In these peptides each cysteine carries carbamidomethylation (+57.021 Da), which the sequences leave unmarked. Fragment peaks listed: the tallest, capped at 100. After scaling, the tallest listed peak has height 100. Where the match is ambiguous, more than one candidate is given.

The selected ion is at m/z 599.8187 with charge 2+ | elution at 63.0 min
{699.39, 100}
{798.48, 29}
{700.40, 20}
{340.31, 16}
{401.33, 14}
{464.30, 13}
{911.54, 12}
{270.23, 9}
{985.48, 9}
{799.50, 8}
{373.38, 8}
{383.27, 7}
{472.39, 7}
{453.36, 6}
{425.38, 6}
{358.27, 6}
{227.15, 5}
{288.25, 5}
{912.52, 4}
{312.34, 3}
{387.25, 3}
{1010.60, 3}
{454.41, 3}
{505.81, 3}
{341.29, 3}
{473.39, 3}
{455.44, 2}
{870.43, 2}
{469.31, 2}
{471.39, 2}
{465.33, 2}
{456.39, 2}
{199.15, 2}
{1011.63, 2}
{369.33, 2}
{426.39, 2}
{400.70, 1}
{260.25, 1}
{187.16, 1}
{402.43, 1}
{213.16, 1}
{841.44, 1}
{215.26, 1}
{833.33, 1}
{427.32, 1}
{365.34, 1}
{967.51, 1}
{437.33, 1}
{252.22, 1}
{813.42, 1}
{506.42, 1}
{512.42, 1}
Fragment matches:
ion	m/z
y3	358.27
y6	699.39
y7	798.48
y8	911.54
y9	1010.60
y9++	505.81
b3	288.25
b4	401.33
b8	841.44
y3-H2O	340.31
b3-H2O	270.23
b4-H2O	383.27
a4	373.38
a5	472.39
b4 isotope	402.43
y6 isotope	700.40
y7 isotope	799.50
y8 isotope	912.52
y9 isotope	1011.63
Interpretation: STVIVPEDPNK (prob. 0.99)
Mods: none | Intensity explained: 74% | Bond coverage: 5 of 10 | Source protein: Uncharacterized protein (Bd2573, Q6MK40) | Taxon: Bdellovibrio bacteriovorus | Measured neutral mass: 1197.623 Da | Order not shown by the fragments: S1-T2, P6-D8, P9-K11

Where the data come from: Proteins were cut into peptides with trypsin. Precursor fragmentation: CID. Fragments were measured at unit resolution, so match them within 0.5 m/z.